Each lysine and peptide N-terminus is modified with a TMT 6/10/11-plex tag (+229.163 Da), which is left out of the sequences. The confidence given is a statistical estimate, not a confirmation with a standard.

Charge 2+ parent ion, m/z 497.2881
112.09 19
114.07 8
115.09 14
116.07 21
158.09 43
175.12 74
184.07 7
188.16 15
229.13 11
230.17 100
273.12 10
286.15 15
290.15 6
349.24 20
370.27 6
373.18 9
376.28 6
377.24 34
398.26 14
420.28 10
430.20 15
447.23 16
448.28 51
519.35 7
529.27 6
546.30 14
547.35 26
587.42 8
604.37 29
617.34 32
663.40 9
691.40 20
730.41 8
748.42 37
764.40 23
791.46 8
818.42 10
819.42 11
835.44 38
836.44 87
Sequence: FAVGSGAR (0.99)
PTMs: only the fixed ones | Chemical formula: C41[13C]4H73N12[15N]O12 | Error: +1.0 ppm | Bond coverage: 7 of 7 | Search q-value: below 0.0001 | Taxon: Homo sapiens | Measured neutral mass: 992.562 Da | Residues whose order the peaks leave open: none
Ions assigned:
- 112.09: imm(R-17)
- 158.09: y1-17
- 175.12: y1
- 229.13: y2-17
- 230.17: intact tag
- 273.12: int. GSGA
- 286.15: y3-17
- 349.24: a1
- 373.18: y4-17
- 377.24: b1
- 420.28: a2
- 430.20: y5-17
- 447.23: y5
- 448.28: b2
- 519.35: a3
- 529.27: y6-17
- 546.30: y6
- 547.35: b3
- 604.37: b4
- 617.34: y7
- 663.40: a5
- 691.40: b5
- 730.41: b6-18
- 748.42: b6

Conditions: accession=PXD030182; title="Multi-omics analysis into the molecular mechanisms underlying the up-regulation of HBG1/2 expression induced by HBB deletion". Source species: Homo sapiens. Recorded for this sample: strain: HUDEP2; material: cells; mixed conditions: wild type and HBB knockout. Enzyme used for proteolysis: trypsin. Peptides were fragmented with HCD and the spectra were recorded on LTQ Orbitrap.